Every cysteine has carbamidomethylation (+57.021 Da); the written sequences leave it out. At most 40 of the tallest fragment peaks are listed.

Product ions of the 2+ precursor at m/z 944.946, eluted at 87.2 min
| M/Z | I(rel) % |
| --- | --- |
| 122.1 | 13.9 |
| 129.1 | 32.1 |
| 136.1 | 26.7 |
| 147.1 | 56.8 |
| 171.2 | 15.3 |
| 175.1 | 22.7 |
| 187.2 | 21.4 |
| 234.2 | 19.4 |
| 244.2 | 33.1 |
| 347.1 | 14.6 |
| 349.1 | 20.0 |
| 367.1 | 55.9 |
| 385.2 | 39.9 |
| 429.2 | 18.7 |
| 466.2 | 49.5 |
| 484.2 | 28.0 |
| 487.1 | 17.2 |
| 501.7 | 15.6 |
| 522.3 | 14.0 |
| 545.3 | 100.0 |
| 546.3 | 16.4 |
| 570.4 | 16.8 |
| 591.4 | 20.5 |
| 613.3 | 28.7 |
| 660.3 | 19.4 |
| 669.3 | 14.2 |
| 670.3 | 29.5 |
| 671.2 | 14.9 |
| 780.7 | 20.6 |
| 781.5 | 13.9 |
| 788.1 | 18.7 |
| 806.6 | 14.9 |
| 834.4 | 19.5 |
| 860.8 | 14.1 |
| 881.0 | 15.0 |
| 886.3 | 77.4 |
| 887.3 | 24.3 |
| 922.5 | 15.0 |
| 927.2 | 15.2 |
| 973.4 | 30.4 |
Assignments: 147.1 = y1, 234.2 = y2, 347.1 = y3, 545.3 = y5, 660.3 = y6, 886.3 = y8, 973.4 = y9, 487.1 = y9++, 385.2 = b4, 484.2 = b5, 613.3 = b6, 670.3 = b7, 129.1 = y1-H2O, 367.1 = b4-H2O, 466.2 = b5-H2O, 546.3 = y5 iso1, 671.2 = b7 iso1, 887.3 = y8 iso1
Peptide call: (-17.03)-QATTVEGM(+15.99)VSPEDPTLSK
Confidence in the match: 0.99
Next best: none in contention
Mods: cyclisation to pyroglutamate on the N-terminus and oxidation on M8 | Calculated mass: 1887.8772 Da | Matched intensity: 62% | Bonds covered: 11 of 17 | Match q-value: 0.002 | Source protein: SPOC domain-containing protein 1 (Spocd1, B1ASB6) | Precursor neutral mass: 1887.877 Da | Stretches of unproven order: Q1-T4, M8-V9, P11-E12, P14-T15

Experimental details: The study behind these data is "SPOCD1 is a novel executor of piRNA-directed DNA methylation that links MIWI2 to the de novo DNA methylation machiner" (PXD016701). Organism of origin: Mus musculus. The sample: material: foetal testis; time: embryonic day 16.5; genotype: Spocd1 HA-tagged (Spocd1HA/+); treatment: benzonase; extract: anti-HA immunoprecipitation. Enzyme used for proteolysis: trypsin. For these measurements the instrument was Orbitrap Fusion Lumos and fragmentation was done by HCD. Fragment masses are of low resolution, good to about 0.5 m/z.